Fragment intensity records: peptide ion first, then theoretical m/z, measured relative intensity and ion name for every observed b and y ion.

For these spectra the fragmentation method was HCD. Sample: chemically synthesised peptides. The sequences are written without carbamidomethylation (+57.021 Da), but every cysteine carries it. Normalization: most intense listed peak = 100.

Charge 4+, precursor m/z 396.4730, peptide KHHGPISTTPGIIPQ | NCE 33
(147.076,26) "y1+" / (230.624,1) "b4++" / (244.129,100) "y2+" / (266.161,6) "b2+" / (279.151,4) "b5++" / (335.693,18) "b6++" / (357.213,6) "y3+" / (379.209,10) "b7++" / (429.733,14) "b8++" / (460.242,4) "b4+" /
(480.257,10) "b9++" / (557.294,12) "b11++" / (557.294,12) "b5+" / (613.836,4) "b12++" / (624.372,5) "y6+" / (670.378,4) "b13++" / (670.378,4) "b6+" / (757.410,1) "b7+" / (858.458,1) "b8+" / (959.506,1) "b9+" /
(1113.580,2) "b11+"

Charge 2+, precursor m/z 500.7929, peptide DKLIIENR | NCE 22
(175.119,3) "y1+" / (244.129,53) "b2+" / (289.162,14) "y2+" / (357.213,43) "b3+" / (379.232,2) "y6++" / (418.204,22) "y3+" / (443.279,37) "y7++" / (470.297,35) "b4+" / (531.289,85) "y4+" / (583.381,9) "b5+" /
(644.373,100) "y5+" / (712.424,5) "b6+" / (757.457,100) "y6+"

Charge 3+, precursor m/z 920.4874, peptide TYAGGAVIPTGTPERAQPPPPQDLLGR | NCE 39
(175.119,32) "y1+" / (232.140,9) "y2+" / (265.118,43) "b2+" / (336.155,9) "b3+" / (345.224,9) "y3+" / (393.177,2) "b4+" / (399.727,2) "y7++" / (448.253,8) "y8++" / (450.198,6) "b5+" / (458.309,100) "y4+" /
(496.780,6) "y9++" / (521.235,16) "b6+" / (545.306,5) "y10++" / (573.336,7) "y5+" / (620.304,7) "b7+" / (701.394,1) "y6+" / (722.905,17) "y13++" / (733.388,1) "b8+" / (798.447,10) "y7+" / (835.952,11) "y15++" /
(886.476,2) "y16++" / (895.500,17) "y8+" / (914.987,6) "y17++" / (965.511,4) "y18++" / (992.552,28) "y9+" / (1014.037,87) "y19++" / (1070.579,24) "y20++" / (1089.605,52) "y10+" / (1120.113,14) "y21++" / (1155.632,4) "y22++" /
(1184.143,5) "y23++" / (1212.653,9) "y24++" / (1217.664,6) "y11+" / (1248.172,8) "y25++" / (1288.701,8) "y12+"